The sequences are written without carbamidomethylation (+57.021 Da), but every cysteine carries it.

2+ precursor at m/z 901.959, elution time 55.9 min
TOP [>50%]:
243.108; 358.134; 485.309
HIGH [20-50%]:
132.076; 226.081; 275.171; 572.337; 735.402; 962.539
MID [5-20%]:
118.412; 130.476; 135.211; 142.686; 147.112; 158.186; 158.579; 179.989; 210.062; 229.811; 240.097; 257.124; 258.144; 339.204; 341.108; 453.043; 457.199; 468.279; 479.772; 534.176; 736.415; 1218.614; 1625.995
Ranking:
  NQDVQQQNIYSPLQK | 99%
Calculated mass: 1801.8959 Da | Share of listed intensity explained: 68% | Cleavages seen: 8 of 14 | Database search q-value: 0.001 | Observed mass: 1801.903 Da | Order not shown by the fragments: N1-Q2, Q5-I9, P12-L13
Annotated peaks:
ion	m/z
y4+	485.309
b3+	358.134
b2+	243.108
y5+	572.337
y6+	735.402
b2-NH3+	226.081
y2+	275.171
QQ internal	257.124
y2-NH3+	258.144
PLQ internal	339.204
b4+	457.199
b3-NH3+	341.108
y4-NH3+	468.279
y1+	147.112

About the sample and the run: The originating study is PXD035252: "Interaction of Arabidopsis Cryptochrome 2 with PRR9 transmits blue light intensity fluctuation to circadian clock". Sample source (organism): Arabidopsis thaliana. The study asks how blue light intensity reaches the Arabidopsis circadian clock, showing that CRY2 binds the clock protein PRR9 and limits its phosphorylation. Immunoprecipitation-mass spectrometry of PRR9-GFP from blue-light-exposed transgenic seedlings, in biological replicates, was used to map in vivo PRR9 phosphorylation sites. Conditions of this sample: genotype: PRR9:PRR9-GFP transgenic; material: seedlings; treatment: blue light 40 µmol m-2 s-1; time: 5 h blue light from ZT0 (ZT5); medium: MS medium with 3% sucrose; extract: GFP-Trap immunoprecipitation of PRR9-GFP, on-bead trypsin digest. Proteolysis: trypsin. Fragmentation: HCD; instrument: Orbitrap Fusion Lumos.